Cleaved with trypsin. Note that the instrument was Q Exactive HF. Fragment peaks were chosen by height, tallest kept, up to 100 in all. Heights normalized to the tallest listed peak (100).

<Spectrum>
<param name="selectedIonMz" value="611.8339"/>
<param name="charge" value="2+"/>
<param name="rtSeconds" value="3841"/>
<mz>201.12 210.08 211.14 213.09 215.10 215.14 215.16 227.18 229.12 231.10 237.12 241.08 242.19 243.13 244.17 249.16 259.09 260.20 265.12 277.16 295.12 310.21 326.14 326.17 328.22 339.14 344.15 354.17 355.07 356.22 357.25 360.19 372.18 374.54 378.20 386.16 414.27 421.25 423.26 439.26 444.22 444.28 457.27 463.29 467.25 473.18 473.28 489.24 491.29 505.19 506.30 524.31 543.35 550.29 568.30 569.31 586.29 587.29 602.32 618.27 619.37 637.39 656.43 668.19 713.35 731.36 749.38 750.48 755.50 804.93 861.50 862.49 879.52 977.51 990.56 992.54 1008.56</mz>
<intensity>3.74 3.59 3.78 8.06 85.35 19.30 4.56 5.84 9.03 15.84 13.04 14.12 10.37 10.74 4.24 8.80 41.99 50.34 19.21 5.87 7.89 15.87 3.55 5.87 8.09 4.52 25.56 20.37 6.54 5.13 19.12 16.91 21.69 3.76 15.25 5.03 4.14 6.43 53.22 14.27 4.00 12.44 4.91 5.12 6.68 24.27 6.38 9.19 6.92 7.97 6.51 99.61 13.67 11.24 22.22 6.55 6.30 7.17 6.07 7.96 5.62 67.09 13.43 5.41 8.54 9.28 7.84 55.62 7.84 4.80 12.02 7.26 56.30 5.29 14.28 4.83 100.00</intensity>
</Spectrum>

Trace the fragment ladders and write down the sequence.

Taking the precursor at m/z 611.8339 with its charge of 2+, we get a neutral mass of 1221.653 Da.

The y ions, taken from the C-terminus, build up from water plus a proton (19.018):
y2 260.20: +241.18 = a gap (could be K + L/I, in either order)
y3 423.26: +163.06 = Y
y4 524.31: +101.05 = T
y5 637.39: +113.08 = L/I
y6 750.48: +113.09 = L/I
y7 879.52: +129.04 = E
y8 1008.56: +129.04 = E
Remaining mass between the last y ion and MH+: 214.10 = a gap (could be D + V, in either order)

We read the b series from the N-terminus, starting from a proton (1.007):
b2 215.10: +214.09 = a gap (could be D + V, in either order)
b3 344.15: +129.05 = E
b4 473.18: +129.03 = E

What the steps support is {214.09}EELLTY{241.18}; they leave the rest open. Leu and Ile weigh the same, so both are written L.

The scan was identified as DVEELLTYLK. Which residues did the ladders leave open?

Gap 214.09 -> DV (214.095)
Gap 241.18 -> LK (241.179)
Whole peptide: calculated 1221.649 Da, measured 1221.653.

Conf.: confident
Assigned peaks: 201.12: VE-CO internal, 215.10: b2, 215.14: LT internal, 227.18: LL internal, 229.12: VE internal, 231.10: EE-CO internal, 237.12: TY-CO internal, 241.08: EE-H2O internal, 242.19: y2-H2O, 243.13: EL internal, 249.16: YL-CO internal, 259.09: EE internal, 260.20: y2, 265.12: TY internal, 277.16: YL internal, 310.21: LLT-H2O internal, 326.14: b3-H2O, 328.22: LLT internal, 344.15: b3, 354.17: EEL-H2O internal, 356.22: ELL internal, 360.19: LTY-H2O internal, 372.18: EEL internal, 378.20: LTY internal, 423.26: y3, 457.27: ELLT internal, 473.18: b4, 491.29: LLTY internal, 506.30: y4-H2O, 524.31: y4, 637.39: y5, 750.48: y6, 861.50: y7-H2O, 862.49: y7-NH3, 879.52: y7, 990.56: y8-H2O, 1008.56: y8